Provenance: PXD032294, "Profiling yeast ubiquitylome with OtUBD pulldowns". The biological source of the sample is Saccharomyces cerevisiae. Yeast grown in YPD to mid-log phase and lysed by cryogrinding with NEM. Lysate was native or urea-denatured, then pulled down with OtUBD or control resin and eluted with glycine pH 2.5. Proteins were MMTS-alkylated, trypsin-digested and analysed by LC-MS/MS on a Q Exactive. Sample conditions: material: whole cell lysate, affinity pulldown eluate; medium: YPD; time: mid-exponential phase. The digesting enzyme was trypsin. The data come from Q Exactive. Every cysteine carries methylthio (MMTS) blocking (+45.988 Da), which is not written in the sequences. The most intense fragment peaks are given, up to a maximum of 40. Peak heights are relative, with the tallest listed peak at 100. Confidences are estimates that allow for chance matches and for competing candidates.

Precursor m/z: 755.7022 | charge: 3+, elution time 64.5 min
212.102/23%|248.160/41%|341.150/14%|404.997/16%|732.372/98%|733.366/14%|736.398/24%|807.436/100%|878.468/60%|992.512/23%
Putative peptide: KKMDASAPNESNNAANNFLTK
Est. probability: 0.90
Lower-ranked matches: none close
Mods: none; Formula: C94H153N29O34S; Theoretical neutral mass: 2264.0855 Da; Error: -0.3 ppm; Explained intensity: 89%; Organism: Saccharomyces cerevisiae; Measured neutral mass: 2264.085 Da
Peaks accounted for:
internal-PN 212.10
y2+ 248.16
b7+ 732.37
y6+ 736.40
y7+ 807.44
y8+ 878.47
y9+ 992.51